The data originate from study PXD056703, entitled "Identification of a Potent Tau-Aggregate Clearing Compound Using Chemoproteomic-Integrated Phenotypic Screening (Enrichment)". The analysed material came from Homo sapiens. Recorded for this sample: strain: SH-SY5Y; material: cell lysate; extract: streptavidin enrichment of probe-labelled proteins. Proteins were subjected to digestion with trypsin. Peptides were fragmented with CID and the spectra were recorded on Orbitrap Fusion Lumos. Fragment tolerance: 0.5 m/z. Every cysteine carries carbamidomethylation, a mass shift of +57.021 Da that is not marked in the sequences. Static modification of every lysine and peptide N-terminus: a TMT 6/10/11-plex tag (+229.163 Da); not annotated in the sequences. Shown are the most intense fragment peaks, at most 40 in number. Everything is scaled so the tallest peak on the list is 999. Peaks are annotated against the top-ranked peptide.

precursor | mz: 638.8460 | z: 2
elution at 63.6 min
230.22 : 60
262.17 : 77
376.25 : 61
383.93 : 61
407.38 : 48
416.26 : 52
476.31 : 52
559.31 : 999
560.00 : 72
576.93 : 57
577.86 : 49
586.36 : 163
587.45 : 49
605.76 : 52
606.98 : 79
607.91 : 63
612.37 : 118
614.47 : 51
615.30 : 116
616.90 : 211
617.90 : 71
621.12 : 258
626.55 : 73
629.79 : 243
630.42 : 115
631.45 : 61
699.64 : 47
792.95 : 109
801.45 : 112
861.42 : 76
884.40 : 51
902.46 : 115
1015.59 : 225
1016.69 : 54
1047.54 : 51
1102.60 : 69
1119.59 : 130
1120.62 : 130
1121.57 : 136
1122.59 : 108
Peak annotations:
262.17: y2
416.26: b2
476.31: y4
615.30: b4
629.79: precursor-H2O^2
801.45: b5
861.42: y7
884.40: b6-H2O
902.46: b6
1015.59: b7
1016.69: b7 13C
1102.60: b8
First choice: GEQAWTLSR
Probability correct: 99%
Precursor mass error: +0.0 ppm | Explained intensity: 26% | Cleavages seen: 6 of 8 | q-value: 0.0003 | From protein: Protein zyg-11 homolog B (ZYG11B, Q9C0D3) | Protein positions: 613-621 | Species: Homo sapiens | Neutral mass: 1275.677 Da | Order not fixed by the main ion series: G1-E2, Q3-A4